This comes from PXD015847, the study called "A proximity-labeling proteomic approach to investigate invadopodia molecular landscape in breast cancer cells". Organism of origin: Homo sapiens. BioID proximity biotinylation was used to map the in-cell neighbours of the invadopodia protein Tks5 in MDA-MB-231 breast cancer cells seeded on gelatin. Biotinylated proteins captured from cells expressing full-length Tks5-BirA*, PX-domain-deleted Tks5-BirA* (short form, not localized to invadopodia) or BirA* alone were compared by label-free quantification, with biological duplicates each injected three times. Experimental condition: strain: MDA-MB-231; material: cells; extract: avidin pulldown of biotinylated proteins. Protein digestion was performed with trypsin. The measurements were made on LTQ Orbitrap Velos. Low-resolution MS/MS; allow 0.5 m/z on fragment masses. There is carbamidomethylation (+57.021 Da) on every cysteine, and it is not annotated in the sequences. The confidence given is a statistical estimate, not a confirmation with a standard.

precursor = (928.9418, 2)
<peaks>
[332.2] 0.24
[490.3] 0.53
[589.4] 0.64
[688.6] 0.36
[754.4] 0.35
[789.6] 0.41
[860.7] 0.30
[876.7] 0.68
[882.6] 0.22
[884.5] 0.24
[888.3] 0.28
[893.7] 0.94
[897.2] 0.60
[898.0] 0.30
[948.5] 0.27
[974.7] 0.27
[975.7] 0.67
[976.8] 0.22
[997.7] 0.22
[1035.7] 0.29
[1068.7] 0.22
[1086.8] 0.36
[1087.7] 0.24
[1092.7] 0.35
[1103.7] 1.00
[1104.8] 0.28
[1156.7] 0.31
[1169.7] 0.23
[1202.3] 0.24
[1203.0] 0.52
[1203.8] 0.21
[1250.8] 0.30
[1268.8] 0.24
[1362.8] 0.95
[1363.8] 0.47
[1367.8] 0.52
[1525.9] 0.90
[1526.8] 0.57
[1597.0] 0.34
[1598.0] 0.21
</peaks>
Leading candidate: M[Oxidation]LAYCVQDATVVDVEK, 0.99
Mods: oxidation on M1
Formula: C79H129N19O28S2
Calculated monoisotopic mass: 1855.8696 Da
Matched intensity: 64%
Cleavages seen: 11 of 15
Taxon: Homo sapiens
Fragment matches:
ion	m/z
y4	490.3
y5	589.4
y6	688.6
y7	789.6
y8	860.7
y9	975.7
y10	1103.7
y11	1203.0
y12	1362.8
y13	1525.9
y14	1597.0
b3	332.2
b6	754.4
b7	882.6
b8	997.7
b9	1068.7
b10	1169.7
b11	1268.8
b12	1367.8
y9 isotope	976.8
y10 isotope	1104.8
y12 isotope	1363.8
y13 isotope	1526.8
y14 isotope	1598.0